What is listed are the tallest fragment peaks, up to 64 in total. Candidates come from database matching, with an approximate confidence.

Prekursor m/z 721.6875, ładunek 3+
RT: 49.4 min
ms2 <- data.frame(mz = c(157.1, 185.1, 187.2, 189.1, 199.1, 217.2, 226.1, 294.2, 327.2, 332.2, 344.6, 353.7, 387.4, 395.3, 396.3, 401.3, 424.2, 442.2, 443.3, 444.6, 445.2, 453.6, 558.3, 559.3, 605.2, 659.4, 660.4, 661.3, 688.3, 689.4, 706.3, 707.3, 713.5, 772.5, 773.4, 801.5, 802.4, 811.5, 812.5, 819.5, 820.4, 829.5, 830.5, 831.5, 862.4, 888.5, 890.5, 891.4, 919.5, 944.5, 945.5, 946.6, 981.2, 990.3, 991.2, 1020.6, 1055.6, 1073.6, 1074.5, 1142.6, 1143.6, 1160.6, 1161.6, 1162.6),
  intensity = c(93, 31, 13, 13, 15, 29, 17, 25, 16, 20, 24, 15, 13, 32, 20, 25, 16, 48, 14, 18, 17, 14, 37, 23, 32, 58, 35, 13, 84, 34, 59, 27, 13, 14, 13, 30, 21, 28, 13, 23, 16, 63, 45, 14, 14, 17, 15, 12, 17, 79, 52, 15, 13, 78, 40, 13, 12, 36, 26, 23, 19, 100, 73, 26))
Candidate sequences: {"AIPGATDYTISEDGLTYTFK": "99%"}
Chemical formula: C98H147N21O34
Mass error: -0.6 ppm
Bond coverage: 12 of 19
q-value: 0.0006
Protein's organism: Ruminiclostridium cellulolyticum
Observed mass: 2162.041 Da
Ion assignments: 294.2 is y2, 395.3 is y3, 558.3 is y4, 659.4 is y5, 772.5 is y6, 829.5 is y7, 944.5 is y8, 1073.6 is y9, 1160.6 is y10, 688.3 is y12 2+, 990.3 is y18 2+, 185.1 is b2, 890.5 is b9, 811.5 is y7-H2O, 1142.6 is y10-H2O, 157.1 is a2, 862.4 is a9, 945.5 is y8 M+1, 1074.5 is y9 M+1, 1143.6 is y10-H2O M+1, 1161.6 is y10 M+1

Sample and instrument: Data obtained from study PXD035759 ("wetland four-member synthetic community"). The sample: organism: Ruminiclostridium cellulolyticum + Desulfovibrio vulgaris + Methanospirillum hungatei + Methanosaeta concilii; strain: H10 + Hildenborough + JF-1 + GP6; material: cells (quad-culture cell pellet); medium: modified VM medium with 10 g/L cellulose. Proteolysis: trypsin. Instrument: LTQ Orbitrap Elite (fragmentation by HCD). The fragment scans are low resolution (about ±0.5 m/z).